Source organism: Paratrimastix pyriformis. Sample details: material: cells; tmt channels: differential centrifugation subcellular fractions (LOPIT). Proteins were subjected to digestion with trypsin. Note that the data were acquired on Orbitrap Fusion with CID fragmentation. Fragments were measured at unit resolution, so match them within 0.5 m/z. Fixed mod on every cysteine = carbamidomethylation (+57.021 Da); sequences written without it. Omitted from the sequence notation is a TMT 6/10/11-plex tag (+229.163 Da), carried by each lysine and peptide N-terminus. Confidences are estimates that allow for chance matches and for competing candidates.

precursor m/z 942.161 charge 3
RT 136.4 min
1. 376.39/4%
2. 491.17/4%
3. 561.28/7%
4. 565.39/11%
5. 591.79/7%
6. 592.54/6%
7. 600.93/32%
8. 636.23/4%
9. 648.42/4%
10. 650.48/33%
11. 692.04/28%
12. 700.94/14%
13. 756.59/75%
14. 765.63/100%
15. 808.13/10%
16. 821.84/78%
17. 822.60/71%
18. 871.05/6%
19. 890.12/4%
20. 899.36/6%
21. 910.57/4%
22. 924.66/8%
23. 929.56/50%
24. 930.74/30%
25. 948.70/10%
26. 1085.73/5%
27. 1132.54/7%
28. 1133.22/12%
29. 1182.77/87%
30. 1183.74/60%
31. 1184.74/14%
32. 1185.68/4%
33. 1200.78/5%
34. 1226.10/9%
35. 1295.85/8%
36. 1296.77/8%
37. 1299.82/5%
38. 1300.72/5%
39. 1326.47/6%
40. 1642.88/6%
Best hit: HGMNVTEMAVTELPGVPTAVWTVR
Chance of being right: 90%
Competing matches: none
Modifications: only the fixed ones | Elemental formula: C122[13C]4H203N32[15N]O36S2 | Calculated mass: 2823.4614 Da | Share of listed intensity explained: 81% | Bond coverage: 11 of 23 | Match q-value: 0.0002 | Protein match: Pre-mRNA-splicing factor RSE1 (PAPYR_6125, A0ABQ8UH97) | Protein positions: 420-443 | Neutral mass: 2823.461 Da | Order taken from the database: H1-M8, P17-V20, T22-R24
Annotated peaks:
561.28	y4
929.56	y8
1085.73	y10
1182.77	y11
1295.85	y12
648.42	y12++
565.39	b8++
1200.78	b9
600.93	b9++
1299.82	b10
650.48	b10++
700.94	b11++
765.63	b12++
1642.88	b13
821.84	b13++
899.36	b15++
948.70	b16++
1132.54	b20++
1226.10	b21++
692.04	b11-H2O++
756.59	b12-H2O++
890.12	b15-H2O++
930.74	y8 isotope
1183.74	y11 isotope
1296.77	y12 isotope
1300.72	b10 isotope